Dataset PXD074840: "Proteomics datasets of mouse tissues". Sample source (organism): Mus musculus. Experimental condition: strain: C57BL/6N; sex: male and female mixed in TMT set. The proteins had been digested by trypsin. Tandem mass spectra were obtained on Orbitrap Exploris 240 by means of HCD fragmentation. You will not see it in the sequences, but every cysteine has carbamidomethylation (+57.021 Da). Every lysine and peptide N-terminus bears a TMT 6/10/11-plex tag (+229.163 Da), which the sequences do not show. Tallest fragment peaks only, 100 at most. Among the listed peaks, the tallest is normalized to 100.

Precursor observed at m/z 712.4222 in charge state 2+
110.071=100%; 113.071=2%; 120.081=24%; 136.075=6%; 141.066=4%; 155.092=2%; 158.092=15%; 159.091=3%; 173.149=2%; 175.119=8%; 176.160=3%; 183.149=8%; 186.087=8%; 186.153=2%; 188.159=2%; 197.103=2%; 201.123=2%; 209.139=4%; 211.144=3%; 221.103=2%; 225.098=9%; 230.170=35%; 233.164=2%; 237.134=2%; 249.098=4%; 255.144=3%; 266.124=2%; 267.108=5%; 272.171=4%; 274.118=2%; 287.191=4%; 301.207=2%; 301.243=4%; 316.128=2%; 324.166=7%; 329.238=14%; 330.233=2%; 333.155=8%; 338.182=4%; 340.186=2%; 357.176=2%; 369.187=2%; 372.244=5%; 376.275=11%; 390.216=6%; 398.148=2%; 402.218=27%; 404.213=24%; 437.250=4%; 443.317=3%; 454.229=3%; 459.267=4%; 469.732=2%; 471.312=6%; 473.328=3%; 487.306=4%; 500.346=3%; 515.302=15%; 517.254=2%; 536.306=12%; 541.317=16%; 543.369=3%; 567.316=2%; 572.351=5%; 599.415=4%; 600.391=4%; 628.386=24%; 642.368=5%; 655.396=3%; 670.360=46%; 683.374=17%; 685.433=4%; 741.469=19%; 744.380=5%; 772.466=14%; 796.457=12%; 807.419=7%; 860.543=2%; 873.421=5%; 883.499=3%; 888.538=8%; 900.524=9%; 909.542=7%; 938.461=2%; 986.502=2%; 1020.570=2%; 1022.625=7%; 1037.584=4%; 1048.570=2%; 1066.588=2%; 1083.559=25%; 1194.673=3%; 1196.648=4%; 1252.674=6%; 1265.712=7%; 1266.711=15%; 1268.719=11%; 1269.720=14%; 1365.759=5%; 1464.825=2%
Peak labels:
m/z 120.081: immonium F
m/z 230.170: intact tag
m/z 287.191: b1+
m/z 376.275: y1+
m/z 390.216: y4-NH3++
m/z 402.218: b2+
m/z 487.306: a3+
m/z 515.302: b3+
m/z 536.306: y2+
m/z 600.391: a4+
m/z 628.386: b4+
m/z 683.374: y3+
m/z 741.469: b5+
m/z 796.457: y4+
m/z 860.543: a6+
m/z 888.538: b6+
m/z 909.542: y5+
m/z 1020.570: a7+
m/z 1022.625: y6+
m/z 1048.570: b7+
Call: GDILLFCK (0.99)
Molecular formula: C60[13C]8H112N12[15N]2O16S
Precursor mass error: -0.8 ppm
Intensity explained: 30%
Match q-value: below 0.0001
Protein's organism: Mus musculus
Observed mass: 1422.830 Da
Stretches of unproven order: none